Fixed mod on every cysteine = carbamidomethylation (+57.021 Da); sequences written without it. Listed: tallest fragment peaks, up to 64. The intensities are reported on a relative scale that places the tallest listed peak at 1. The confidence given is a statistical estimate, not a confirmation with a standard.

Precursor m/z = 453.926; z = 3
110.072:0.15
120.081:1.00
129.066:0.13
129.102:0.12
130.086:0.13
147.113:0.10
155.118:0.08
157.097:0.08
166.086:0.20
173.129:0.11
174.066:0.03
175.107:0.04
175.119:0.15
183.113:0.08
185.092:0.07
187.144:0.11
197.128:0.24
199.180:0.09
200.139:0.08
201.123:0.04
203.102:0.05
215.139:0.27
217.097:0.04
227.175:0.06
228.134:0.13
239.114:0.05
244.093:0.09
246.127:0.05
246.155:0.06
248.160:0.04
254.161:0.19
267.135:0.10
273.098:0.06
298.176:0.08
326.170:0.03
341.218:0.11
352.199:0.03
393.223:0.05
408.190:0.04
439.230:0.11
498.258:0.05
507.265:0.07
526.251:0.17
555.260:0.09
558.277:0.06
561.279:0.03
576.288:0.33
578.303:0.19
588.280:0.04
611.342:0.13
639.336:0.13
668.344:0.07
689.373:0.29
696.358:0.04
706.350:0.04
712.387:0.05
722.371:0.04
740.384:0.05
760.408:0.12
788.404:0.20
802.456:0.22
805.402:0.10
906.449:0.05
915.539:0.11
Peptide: EITTLLLHTYR (confidence 99%)
PTMs: none
Elemental formula: C62H102N16O18
Order not fixed by the main ion series: E1-T4, T9-Y10
Labelled peaks:
110.072,imm(H)
175.119,y1
215.139,a2
326.170,b3-H2O
352.199,int(LHT)
393.223,y6-NH3 2+
439.230,y3
558.277,y4-H2O
576.288,y4
689.373,y5
802.456,y6
915.539,y7

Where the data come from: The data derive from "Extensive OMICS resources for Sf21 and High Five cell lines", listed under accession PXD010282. Species listed for the study: Spodoptera frugiperda and Trichoplusia ni. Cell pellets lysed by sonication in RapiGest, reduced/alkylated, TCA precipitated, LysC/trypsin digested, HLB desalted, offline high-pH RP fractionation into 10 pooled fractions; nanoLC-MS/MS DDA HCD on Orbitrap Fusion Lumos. Digestion protease: trypsin. Fragments with a clear isotope pattern were recalculated as singly charged ions.